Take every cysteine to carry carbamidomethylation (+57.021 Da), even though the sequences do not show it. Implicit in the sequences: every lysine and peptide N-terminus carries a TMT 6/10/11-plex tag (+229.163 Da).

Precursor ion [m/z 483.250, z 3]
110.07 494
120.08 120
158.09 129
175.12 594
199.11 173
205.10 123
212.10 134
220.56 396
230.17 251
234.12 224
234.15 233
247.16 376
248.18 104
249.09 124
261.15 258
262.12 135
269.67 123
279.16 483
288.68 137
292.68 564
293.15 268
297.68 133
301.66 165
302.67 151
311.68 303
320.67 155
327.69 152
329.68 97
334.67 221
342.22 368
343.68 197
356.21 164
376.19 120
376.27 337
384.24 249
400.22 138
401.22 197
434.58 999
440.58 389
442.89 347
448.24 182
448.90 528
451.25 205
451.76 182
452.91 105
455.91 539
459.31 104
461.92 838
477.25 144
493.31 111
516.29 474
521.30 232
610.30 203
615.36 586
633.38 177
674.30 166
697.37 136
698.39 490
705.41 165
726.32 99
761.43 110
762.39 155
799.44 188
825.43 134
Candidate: AM[Oxidation]HTM[Oxidation]VNNLR (confidence 0.99)
Formula: C56[13C]4H103N18[15N]O18S2; Explained intensity: 34%; Bond coverage: 6 of 9; Precursor neutral mass: 1446.728 Da
Peak identities:
ion	m/z
immonium H	110.07
y1-NH3	158.09
y1	175.12
intact tag	230.17
b3++	293.15
b4-H2O++	334.67
b4++	343.68
b2-CH4SO	384.24
b2	448.24
parent-CH4SO+++	461.92
parent-H2O+++	477.25
y4	516.29
b3-CH4SO	521.30
y5	615.36
y6-CH4SO	698.39
y6	762.39
y7-CH4SO	799.44

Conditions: Origin (species): Oceanidesulfovibrio marinus. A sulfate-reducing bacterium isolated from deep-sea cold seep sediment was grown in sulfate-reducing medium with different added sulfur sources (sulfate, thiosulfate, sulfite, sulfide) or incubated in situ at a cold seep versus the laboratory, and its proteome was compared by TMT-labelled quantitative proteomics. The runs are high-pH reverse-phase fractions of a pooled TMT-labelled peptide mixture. Sample details: run type: fraction series; strain: CS1; material: cells. The digestion used trypsin. Peptides were fragmented with HCD and the spectra were recorded on Q Exactive Plus.